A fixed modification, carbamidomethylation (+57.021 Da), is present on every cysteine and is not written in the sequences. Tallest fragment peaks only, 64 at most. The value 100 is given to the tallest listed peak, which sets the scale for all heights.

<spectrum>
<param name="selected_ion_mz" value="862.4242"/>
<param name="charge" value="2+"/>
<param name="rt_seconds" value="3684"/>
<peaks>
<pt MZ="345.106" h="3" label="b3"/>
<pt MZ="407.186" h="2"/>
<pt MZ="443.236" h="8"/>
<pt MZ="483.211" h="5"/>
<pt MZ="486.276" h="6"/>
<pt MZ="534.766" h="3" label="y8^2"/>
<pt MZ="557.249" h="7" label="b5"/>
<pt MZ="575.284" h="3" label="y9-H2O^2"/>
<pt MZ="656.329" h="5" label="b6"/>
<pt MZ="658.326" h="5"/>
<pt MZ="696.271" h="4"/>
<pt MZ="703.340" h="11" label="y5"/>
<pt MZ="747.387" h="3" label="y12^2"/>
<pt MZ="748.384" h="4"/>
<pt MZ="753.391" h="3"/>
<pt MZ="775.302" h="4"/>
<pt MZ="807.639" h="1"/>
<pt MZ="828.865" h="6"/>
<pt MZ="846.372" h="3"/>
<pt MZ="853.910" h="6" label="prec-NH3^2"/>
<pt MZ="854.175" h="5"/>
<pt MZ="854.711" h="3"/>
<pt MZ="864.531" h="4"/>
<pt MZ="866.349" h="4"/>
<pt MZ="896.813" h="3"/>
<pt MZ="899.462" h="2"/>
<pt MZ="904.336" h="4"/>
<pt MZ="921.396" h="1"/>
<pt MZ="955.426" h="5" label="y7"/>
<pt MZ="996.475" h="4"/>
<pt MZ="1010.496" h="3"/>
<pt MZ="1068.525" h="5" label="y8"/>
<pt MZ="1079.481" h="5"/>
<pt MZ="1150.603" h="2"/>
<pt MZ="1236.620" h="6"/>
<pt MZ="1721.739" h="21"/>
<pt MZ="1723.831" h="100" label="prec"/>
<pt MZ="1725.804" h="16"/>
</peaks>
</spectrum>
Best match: DDNLVVLHDHYLDR 0.90
Mods: none; Formula: C75H114N22O25; Taxon: Escherichia coli; Observed mass: 1722.834 Da; Stretches of unproven order: L4-V5, H8-D9, H10-R14

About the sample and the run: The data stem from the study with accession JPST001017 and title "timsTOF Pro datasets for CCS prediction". Taxonomy: Escherichia coli. Recorded for this sample: run type: fraction series; extract: tryptic digest, SCX StageTip fractionation; fraction: SCX fraction 1. Cleavage enzyme: trypsin. Measured on timsTOF Pro.